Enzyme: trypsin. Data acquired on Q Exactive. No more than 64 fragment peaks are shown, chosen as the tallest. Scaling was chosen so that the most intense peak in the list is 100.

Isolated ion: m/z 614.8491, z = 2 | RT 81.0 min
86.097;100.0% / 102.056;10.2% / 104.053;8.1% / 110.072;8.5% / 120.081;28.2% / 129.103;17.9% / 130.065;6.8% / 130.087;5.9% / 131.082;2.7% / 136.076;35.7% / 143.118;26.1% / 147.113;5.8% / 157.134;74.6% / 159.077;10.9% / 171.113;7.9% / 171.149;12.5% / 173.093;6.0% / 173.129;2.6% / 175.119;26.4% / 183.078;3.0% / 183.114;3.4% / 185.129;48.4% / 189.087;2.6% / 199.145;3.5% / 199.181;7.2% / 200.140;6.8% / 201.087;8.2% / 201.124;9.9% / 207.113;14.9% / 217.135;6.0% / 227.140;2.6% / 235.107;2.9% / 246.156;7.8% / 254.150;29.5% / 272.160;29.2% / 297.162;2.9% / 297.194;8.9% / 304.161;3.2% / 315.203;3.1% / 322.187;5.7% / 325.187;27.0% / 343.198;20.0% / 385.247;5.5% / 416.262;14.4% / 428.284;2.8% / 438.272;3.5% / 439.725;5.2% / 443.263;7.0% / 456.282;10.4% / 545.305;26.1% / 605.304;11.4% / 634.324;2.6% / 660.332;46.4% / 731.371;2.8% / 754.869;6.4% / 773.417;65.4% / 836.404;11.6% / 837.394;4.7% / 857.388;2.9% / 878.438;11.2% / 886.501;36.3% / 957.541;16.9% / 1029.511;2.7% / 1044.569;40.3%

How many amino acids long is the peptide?
The peptide is 12 residues long.

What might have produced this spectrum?
ALSALIDEAVAR (99%)

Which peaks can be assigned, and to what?
86.097 is imm L/I; 102.056 is imm E; 131.082 is SA-28 internal; 143.118 is AV-28 internal; 157.134 is a2; 159.077 is SA internal; 171.113 is AV internal; 173.093 is EA-28 internal; 173.129 is LS-28 internal; 175.119 is y1; 183.078 is EA-18 internal; 183.114 is LS-18 internal; 185.129 is b2; 201.087 is EA internal; 201.124 is LS internal; 246.156 is y2; 254.150 is b3-18; 272.160 is b3; 315.203 is a4; 325.187 is b4-18; 343.198 is b4; 385.247 is LSAL internal; 416.262 is y4; 428.284 is a5; 438.272 is b5-18; 456.282 is b5; 545.305 is y5; 660.332 is y6; 773.417 is y7; 886.501 is y8; 957.541 is y9; 1044.569 is y10

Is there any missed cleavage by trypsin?
There are none.

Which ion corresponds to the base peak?
Peak m/z 86.097 -> imm L/I: the immonium ion of leucine or isoleucine.

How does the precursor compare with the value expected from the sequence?
A theoretical m/z of 614.8484 puts the error at +1.1 ppm.

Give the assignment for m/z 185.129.
The ion at m/z 185.129 is b2, corresponding to the first 2 residues (AL), charge 1+.